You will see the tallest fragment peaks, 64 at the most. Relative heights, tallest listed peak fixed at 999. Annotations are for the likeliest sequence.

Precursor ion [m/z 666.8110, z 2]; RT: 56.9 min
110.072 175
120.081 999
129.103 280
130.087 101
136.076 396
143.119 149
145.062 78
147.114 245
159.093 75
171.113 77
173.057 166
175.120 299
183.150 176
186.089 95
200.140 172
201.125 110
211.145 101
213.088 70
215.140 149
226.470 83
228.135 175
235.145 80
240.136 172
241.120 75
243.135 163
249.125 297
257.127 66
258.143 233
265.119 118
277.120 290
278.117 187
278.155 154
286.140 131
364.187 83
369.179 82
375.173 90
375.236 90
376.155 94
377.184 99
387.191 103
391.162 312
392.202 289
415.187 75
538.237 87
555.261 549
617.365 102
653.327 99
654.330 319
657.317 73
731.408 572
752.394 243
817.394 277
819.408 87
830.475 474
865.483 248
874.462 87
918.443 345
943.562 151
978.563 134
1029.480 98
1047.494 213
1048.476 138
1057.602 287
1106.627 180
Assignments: y1 +K at 147.114; y2 +M at 278.155; y3 +N at 392.202; y4 +Y at 555.261; y5 +V at 654.330; y6 +Y at 817.394; y7 +T at 918.443; y8 +E at 1047.494; b2 +N(deam)G at 173.057; b3 +L at 286.140; b4 +E at 415.187; y1-H2O at 129.103; y1-NH3 at 130.087; y3-NH3 at 375.173; y4-NH3 at 538.237; y8-H2O at 1029.480; a2 at 145.062; a3 at 258.143; a4 at 387.191; int(TYV) at 364.187; int(VYN) at 377.184; imm(Y) at 136.076
Peptide: N(deam)GLETYVYNMK
Assignment confidence: firm, 98%
PTMs: deamidation on N1
Backbone bonds with an ion: 9 of 10
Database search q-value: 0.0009
Observed mass: 1331.607 Da

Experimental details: The protease used was trypsin. Fragmentation was done with HCD.